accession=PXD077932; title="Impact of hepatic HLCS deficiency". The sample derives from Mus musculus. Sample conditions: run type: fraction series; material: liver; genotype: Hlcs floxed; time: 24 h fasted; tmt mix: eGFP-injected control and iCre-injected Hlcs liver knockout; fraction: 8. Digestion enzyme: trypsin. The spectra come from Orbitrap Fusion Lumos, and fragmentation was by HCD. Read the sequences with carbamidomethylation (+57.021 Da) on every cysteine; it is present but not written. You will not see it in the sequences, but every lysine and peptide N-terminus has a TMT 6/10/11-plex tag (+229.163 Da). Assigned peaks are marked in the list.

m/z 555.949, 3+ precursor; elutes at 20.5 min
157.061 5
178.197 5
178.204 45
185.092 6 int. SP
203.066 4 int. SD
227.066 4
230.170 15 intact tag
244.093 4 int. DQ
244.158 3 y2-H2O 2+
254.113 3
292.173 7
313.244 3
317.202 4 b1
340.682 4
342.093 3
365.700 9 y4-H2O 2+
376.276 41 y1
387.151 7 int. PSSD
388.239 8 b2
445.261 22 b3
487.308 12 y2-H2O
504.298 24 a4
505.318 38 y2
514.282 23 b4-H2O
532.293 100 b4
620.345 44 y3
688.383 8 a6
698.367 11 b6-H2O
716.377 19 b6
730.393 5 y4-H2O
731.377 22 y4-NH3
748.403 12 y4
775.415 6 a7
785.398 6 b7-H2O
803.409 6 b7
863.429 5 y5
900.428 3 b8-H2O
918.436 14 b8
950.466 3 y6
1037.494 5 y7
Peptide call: SAGSPSSDQDEK
Estimated probability: 0.99
PTMs: only the fixed ones
Elemental formula: C62[13C]8H114N16[15N]2O28
Bonds covered: 11 of 11
From protein: Protein PRRC2C (Prrc2c, Q3TLH4)
Residues whose order the peaks leave open: none